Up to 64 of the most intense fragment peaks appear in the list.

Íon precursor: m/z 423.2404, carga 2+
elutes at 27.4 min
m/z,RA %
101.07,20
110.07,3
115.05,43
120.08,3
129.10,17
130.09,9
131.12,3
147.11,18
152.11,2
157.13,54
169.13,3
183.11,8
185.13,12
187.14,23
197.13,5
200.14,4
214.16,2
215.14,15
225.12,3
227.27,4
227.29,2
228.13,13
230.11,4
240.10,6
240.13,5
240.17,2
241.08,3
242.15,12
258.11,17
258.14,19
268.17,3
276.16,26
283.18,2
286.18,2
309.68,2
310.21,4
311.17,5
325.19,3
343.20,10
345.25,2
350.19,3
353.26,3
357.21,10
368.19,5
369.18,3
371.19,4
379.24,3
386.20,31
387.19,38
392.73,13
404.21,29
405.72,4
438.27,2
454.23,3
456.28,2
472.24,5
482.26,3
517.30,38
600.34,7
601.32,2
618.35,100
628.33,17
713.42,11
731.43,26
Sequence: [Carbamyl]-ALTLQEK 0.85
PTMs: carbamylation on the N-terminus | Mass error: +1.0 ppm | Matched intensity: 76% | Bonds covered: 6 of 6 | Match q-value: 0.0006 | Precursor neutral mass: 844.466 Da | Order not fixed by the main ion series: none
Assignments: [(618.35, "y5"), (115.05, "b1"), (517.30, "y4"), (387.19, "y3-NH3"), (386.20, "y3-H2O"), (404.21, "y3"), (731.43, "y6"), (276.16, "y2"), (187.14, "int(LT-CO)"), (101.07, "Q immonium"), (258.14, "y2-H2O"), (147.11, "y1"), (258.11, "int(QE)"), (129.10, "y1-H2O"), (215.14, "int(LT)"), (228.13, "b2"), (242.15, "int(LQ)"), (713.42, "y6-H2O"), (357.21, "y6-H2O++"), (343.20, "int(TLQ)"), (130.09, "y1-NH3"), (600.34, "y5-H2O"), (240.10, "int(QE-H2O)"), (311.17, "b3-H2O"), (472.24, "int(TLQE)"), (197.13, "int(LT-H2O)"), (371.19, "int(LQE)"), (200.14, "a2"), (230.11, "int(QE-CO)"), (325.19, "int(TLQ-H2O)"), (456.28, "int(LTLQ)"), (601.32, "y5-NH3"), (214.16, "int(LQ-CO)"), (309.68, "y5++")]

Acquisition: The protease used was trypsin. The technique used to fragment the peptides was HCD.